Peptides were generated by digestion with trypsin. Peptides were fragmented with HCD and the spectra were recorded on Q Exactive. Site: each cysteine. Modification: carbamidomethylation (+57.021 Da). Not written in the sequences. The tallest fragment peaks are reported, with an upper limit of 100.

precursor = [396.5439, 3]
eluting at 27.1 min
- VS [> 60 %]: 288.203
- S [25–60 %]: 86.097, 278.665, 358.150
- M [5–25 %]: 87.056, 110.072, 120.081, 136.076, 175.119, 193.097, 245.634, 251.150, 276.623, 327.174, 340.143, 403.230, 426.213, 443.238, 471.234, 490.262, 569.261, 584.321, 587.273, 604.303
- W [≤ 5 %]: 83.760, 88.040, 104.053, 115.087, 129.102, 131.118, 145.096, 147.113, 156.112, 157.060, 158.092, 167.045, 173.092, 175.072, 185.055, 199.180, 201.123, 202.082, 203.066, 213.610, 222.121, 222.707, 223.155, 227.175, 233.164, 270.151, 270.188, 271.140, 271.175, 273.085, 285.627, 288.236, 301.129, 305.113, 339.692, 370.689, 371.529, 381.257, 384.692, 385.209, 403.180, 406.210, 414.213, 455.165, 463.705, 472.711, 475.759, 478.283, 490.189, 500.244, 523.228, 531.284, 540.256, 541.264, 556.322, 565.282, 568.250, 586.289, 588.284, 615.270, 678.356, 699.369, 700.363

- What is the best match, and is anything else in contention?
  GYHLLNSDLR (very strong)

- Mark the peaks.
  y2 288.203; Imm-L/I 86.097; b3 358.150; b4 471.234; y4 490.262; y3 403.230; Imm-H 110.072; y1 175.119; y5 604.303; Imm-Y 136.076; a2 193.097; b5 584.321; int HL 251.150; Imm-N 87.056; y5-NH3 587.273; b3-H2O 340.143; y4++ 245.634; a4 443.238; int HL-CO 223.155; int LL-CO 199.180; a5 556.322; int YH 301.129; y5-H2O 586.289; y1-NH3 158.092; int YHL 414.213; y2-NH3 271.175; int SD 203.066; y8-NH3++ 475.759; int SD-CO 175.072; Imm-D 88.040; y6-NH3 700.363; int LL 227.175; int NS 202.082; int SD-H2O 185.055

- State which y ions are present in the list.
  y1, y2, y3, y4 and y5.

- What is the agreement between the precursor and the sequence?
  Using the theoretical m/z of 396.5438, one obtains an error of +0.3 ppm.

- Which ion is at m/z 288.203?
  Peak at m/z 288.203, assigned y2: the last 2 residues (LR), charge 1+.

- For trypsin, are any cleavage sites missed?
  None were missed.